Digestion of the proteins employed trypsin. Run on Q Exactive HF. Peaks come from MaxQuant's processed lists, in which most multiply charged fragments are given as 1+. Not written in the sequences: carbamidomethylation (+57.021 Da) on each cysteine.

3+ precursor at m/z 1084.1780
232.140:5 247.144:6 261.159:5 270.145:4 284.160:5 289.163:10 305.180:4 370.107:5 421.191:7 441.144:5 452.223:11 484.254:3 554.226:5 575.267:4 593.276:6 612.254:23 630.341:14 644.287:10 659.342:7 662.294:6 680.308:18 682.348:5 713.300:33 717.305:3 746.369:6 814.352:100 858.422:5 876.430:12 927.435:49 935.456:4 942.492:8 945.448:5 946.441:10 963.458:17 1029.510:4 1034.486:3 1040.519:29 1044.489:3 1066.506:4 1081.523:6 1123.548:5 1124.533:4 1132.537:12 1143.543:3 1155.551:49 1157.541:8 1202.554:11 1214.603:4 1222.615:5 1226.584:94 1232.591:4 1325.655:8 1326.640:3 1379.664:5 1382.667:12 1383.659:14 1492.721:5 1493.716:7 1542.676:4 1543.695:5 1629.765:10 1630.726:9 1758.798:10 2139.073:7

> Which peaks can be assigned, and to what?
- 232.140: y2
- 261.159: b2
- 270.145: int. PAT
- 284.160: int. SPV
- 289.163: y3
- 421.191: b3
- 452.223: y4
- 575.267: b5-H2O
- 593.276: b5
- 612.254: y5
- 659.342: int. PATFLE
- 662.294: b6-H2O
- 680.308: b6
- 713.300: y6
- 814.352: y7
- 858.422: b8-H2O
- 876.430: b8
- 927.435: y8
- 945.448: b9-H2O
- 963.458: b9
- 1040.519: y9
- 1155.551: y10
- 1214.603: b12-H2O
- 1226.584: y11
- 1232.591: b12
- 1325.655: y12
- 1379.664: b13
- 1382.667: y13
- 1383.659: y13 M+1
- 1758.798: y16

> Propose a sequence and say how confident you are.
LFCTASPVSPATFLESCGVADLITTCYGGR - very strong, 99%

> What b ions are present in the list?
b2, b3, b5, b6, b8, b9, b12 and b13.

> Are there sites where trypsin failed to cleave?
None were missed.